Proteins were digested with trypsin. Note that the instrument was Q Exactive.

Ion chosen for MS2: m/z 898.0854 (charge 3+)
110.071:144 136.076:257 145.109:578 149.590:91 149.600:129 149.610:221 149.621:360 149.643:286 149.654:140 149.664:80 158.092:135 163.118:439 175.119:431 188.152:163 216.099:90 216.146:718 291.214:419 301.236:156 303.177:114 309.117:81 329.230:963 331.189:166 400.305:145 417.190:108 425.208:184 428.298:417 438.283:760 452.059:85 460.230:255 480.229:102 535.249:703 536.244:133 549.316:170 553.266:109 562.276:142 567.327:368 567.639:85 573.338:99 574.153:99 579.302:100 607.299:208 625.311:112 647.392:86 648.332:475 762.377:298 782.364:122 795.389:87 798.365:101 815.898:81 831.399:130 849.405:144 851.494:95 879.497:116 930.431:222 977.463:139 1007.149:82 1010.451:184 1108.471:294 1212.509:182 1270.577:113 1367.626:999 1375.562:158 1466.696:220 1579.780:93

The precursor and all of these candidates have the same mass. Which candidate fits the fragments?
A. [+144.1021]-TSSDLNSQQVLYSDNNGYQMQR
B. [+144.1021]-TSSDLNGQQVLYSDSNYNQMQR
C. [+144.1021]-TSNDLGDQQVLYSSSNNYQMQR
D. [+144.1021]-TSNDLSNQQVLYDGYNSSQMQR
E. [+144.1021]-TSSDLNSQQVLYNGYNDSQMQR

Option A.

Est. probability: 0.99
Peak assignments:
ion	m/z
b4	535.249
whole tag	145.109
b5	648.332
y1	175.119
b6	762.377
immonium Y	136.076
y8	1010.451
y10	1212.509
y11	1375.562
b7	849.405
y4	562.276
b8	977.463
y1-NH3	158.092
b7-H2O	831.399
y6	782.364
y2	303.177
y3-NH3	417.190